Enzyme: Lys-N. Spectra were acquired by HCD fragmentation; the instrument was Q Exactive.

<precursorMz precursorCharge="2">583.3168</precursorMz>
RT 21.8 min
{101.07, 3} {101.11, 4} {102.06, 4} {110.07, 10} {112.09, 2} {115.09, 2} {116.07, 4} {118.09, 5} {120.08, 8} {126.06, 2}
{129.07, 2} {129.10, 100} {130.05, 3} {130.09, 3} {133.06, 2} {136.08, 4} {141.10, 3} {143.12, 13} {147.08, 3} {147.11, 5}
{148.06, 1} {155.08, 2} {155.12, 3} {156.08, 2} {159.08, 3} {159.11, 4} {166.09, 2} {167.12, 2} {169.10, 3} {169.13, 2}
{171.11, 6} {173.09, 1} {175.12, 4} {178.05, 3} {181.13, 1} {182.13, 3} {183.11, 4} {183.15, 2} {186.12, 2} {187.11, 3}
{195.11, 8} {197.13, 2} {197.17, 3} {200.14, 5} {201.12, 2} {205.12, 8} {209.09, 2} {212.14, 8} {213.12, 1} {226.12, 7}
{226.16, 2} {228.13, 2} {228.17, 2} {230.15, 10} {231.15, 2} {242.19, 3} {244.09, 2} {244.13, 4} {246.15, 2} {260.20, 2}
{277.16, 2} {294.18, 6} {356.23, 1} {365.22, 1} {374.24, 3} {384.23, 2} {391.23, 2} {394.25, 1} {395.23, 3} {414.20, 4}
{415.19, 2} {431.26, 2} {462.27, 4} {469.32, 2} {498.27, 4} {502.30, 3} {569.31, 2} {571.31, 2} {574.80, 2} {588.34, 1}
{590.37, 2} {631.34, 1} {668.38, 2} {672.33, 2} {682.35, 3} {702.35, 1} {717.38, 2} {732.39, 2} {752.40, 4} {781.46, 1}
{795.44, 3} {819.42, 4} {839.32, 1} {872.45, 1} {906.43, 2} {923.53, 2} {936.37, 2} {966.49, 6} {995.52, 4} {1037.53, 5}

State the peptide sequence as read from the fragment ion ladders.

For the precursor at m/z 583.3168 in charge state 2+, the neutral mass is 1164.619 Da.

y ions: C-terminus first, starting mass water plus a proton (19.018):
y1 147.11: +128.09 = K
y2 260.20: +113.09 = L/I
y3 374.24: +114.04 = N
y4 431.26: +57.02 = G
y5 502.30: +71.04 = A
y6 631.34: +129.04 = E
y7 732.39: +101.05 = T
y8 819.42: +87.03 = S
y9 966.49: +147.07 = F
y10 1037.53: +71.04 = A
What remains between the final y ion and the whole peptide (MH+)? 128.10 = K

The b series goes from the N-terminus, and its starting value is a proton (1.007):
b2 200.14: +199.13 = a gap that fits A + K (order open)
b? 906.43: +706.29 = an open gap
Last b ion to MH+ minus water: 241.19 = a gap that fits K + L/I (order open)

Peptide match KAFSTEAGNLK; calc. mass 1164.614 Da. The steps do not tell L from I, so the letters chosen there are not shown by the ladders.

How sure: 0.99
Fragment ions:
* 101.11 = a1
* 102.06 = imm E
* 120.08 = imm F
* 129.10 = y1-H2O
* 130.09 = y1-NH3
* 147.11 = y1
* 182.13 = b2-H2O
* 183.11 = b2-NH3
* 200.14 = b2
* 242.19 = y2-H2O
* 260.20 = y2
* 356.23 = y3-H2O
* 374.24 = y3
* 431.26 = y4
* 502.30 = y5
* 574.80 = precursor-NH3++
* 631.34 = y6
* 732.39 = y7
* 819.42 = y8
* 906.43 = b9
* 966.49 = y9
* 1037.53 = y10